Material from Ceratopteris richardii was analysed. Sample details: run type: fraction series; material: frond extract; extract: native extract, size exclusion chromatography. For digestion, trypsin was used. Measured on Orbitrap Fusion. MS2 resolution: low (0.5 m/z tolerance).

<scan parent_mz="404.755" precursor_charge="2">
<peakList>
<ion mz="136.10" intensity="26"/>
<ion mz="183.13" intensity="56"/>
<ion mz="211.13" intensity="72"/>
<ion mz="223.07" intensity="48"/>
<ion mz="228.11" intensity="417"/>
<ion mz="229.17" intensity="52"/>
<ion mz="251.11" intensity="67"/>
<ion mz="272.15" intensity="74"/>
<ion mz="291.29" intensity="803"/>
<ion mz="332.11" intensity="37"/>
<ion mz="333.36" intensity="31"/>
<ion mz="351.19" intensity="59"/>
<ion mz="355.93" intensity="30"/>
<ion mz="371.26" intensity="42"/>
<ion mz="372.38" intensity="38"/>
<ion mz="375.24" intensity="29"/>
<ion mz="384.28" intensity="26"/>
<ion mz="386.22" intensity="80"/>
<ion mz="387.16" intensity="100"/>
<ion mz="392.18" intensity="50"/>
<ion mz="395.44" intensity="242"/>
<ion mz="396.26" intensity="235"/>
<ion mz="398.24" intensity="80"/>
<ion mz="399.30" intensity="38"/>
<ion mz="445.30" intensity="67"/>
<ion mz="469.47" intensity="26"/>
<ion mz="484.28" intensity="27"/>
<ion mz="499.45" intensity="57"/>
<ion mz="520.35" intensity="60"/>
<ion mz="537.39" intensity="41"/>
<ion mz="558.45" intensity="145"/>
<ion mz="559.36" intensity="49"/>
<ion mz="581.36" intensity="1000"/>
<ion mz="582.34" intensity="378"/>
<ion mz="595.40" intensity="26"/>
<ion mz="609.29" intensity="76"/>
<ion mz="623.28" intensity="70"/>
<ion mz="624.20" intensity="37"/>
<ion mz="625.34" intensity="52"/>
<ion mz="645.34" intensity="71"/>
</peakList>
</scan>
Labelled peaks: {"y5": 581.36, "y5++": 291.29, "b2": 228.11, "y5 iso1": 582.34, "precursor-H2O++": 395.44, "y2": 272.15, "b2-NH3": 211.13, "b5-NH3": 520.35, "y3": 371.26, "b5": 537.39, "y4": 484.28}
Candidates, best first:
#1 LNPLVPR (probable)
Modifications: none; Chemical formula: C37H65N11O9; Backbone bonds with an ion: 4 of 6; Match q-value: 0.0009; Species: Ceratopteris richardii